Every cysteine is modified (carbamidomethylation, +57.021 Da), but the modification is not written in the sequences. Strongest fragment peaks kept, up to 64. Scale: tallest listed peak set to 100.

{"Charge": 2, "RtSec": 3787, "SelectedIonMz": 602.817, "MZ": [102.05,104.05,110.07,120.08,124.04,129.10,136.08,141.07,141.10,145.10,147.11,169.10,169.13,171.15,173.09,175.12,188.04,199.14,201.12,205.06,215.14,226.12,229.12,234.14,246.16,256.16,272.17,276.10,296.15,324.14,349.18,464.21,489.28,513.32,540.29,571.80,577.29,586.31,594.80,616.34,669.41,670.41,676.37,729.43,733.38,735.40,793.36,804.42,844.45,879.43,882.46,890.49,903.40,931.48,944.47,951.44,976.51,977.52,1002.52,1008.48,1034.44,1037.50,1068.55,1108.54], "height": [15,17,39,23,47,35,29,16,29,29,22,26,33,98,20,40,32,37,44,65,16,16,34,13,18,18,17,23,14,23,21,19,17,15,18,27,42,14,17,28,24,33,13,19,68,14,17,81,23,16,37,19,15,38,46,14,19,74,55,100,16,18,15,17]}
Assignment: VESGYGVLQPR - high
Calculated mass: 1203.6248 Da
Bonds covered: 5 of 10
Stretches of unproven order: V1-E2, S3-Y5, G6-V7, L8-Q9
Explained peaks:
Imm-E 102.05
Imm-Y 136.08
y1 175.12
a2 201.12
b2 229.12
y2 272.17
y4 513.32
y6 669.41
y9 976.51

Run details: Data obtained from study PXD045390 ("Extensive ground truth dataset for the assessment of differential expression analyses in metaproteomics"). Proteins were cut into peptides with trypsin. Note that the data were acquired on Orbitrap Exploris 480 with HCD fragmentation.